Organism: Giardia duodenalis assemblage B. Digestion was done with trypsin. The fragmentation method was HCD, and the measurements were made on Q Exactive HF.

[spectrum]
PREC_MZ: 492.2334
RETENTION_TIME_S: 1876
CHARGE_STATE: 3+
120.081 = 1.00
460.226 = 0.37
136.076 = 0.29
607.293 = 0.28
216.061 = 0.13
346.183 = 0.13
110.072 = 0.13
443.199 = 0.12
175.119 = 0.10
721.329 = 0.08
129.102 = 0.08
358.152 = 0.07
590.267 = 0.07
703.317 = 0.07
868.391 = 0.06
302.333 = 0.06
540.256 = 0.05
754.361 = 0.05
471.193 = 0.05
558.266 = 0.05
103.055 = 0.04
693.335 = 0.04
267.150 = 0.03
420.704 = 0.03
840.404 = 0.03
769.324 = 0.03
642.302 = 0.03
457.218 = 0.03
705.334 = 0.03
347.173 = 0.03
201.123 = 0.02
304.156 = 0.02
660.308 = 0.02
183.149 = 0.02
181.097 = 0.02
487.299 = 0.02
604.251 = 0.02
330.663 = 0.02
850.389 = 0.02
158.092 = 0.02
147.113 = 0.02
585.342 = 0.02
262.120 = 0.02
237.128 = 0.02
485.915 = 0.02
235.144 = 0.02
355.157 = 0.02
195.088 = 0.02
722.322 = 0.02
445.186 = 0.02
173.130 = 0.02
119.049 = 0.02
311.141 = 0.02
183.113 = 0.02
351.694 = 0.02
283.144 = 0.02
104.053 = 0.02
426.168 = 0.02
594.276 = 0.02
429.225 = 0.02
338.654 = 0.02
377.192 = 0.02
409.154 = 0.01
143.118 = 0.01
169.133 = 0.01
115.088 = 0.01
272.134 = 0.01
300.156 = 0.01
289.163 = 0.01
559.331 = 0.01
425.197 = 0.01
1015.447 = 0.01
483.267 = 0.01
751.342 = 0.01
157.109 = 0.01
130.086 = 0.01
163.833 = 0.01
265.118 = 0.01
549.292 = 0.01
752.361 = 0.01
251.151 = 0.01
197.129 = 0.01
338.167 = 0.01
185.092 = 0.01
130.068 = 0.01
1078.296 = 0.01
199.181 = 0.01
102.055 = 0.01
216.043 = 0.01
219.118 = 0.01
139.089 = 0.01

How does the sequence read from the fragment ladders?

For precursor m/z 492.2334 and charge 3+: neutral mass 1473.678 Da.

The y ions, taken from the C-terminus, build up from water plus a proton (19.018):
y1 175.119: +156.101 = R
y2 289.163: +114.044 = N
y3 346.183: +57.020 = G
y4 460.226: +114.043 = N
y5 607.293: +147.067 = F
y6 754.361: +147.068 = F
Gap from the last y ion to MH+: 720.32 = a gap of unknown composition

b-ion ladder, read starting at the N-terminus, from a single proton (1.007):
b? 358.152: +357.145 = a gap of unknown composition
b? 457.218: +99.066 = V
b? 558.266: +101.048 = T
b? 721.329: +163.063 = Y
b? 868.391: +147.062 = F

These steps get as far as [357.145]VTYFFNGNR, leaving the gaps open.

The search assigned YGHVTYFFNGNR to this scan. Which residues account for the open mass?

YGH accounts for the 357.145 gap (calc. 357.144).
Calculated mass 1473.679 Da; observed 1473.678 Da.

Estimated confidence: confident
Fragment matches:
110.07  immonium H
120.08  immonium F
136.08  immonium Y
157.11  y(1)-18
158.09  y(1)-17
173.13  internal VT-28
175.12  y(1)
183.11  internal VT-18
195.09  internal GH
201.12  internal VT
262.12  internal FN
265.12  internal TY
272.13  y(2)-17
283.14  internal YF-28
289.16  y(2)
311.14  internal YF
346.18  y(3)
358.15  b(3)
429.23  a(4)
443.20  y(4)-17
457.22  b(4)
460.23  y(4)
540.26  b(5)-18
558.27  b(5)
590.27  y(5)-17
607.29  y(5)
693.34  a(6)
703.32  b(6)-18
721.33  b(6)
754.36  y(6)
840.40  a(7)
850.39  b(7)-18
868.39  b(7)